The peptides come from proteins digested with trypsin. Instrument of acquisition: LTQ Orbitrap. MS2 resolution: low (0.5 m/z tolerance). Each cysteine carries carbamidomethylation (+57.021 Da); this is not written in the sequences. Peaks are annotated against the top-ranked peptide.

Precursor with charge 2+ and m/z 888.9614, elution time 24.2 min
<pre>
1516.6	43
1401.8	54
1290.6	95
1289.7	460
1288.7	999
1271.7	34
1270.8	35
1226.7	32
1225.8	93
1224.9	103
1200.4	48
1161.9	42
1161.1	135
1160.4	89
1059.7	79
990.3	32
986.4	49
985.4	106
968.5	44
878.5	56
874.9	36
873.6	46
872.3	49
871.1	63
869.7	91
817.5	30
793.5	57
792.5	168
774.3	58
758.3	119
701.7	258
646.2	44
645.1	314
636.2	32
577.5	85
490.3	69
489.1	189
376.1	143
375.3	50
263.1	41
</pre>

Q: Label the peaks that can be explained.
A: 375.3 is y(3) +LSR | 577.5 is y(5) +SD | 792.5 is y(7) +SQ | 1288.7 is y(12) | 645.1 is y(12)++ | 1401.8 is y(13) +L | 701.7 is y(13)++ | 758.3 is y(14)++ +L | 263.1 is b(2) +DF | 376.1 is b(3) +L | 489.1 is b(4) +L | 985.4 is b(9) | 774.3 is y(7)-H2O | 873.6 is y(8)-H2O | 968.5 is b(9)-NH3 | 793.5 is y(7) isotope | 986.4 is b(9) isotope | 1289.7 is y(12) isotope

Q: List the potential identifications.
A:
#1 DFLLPSNVVSQSDLSR: 99%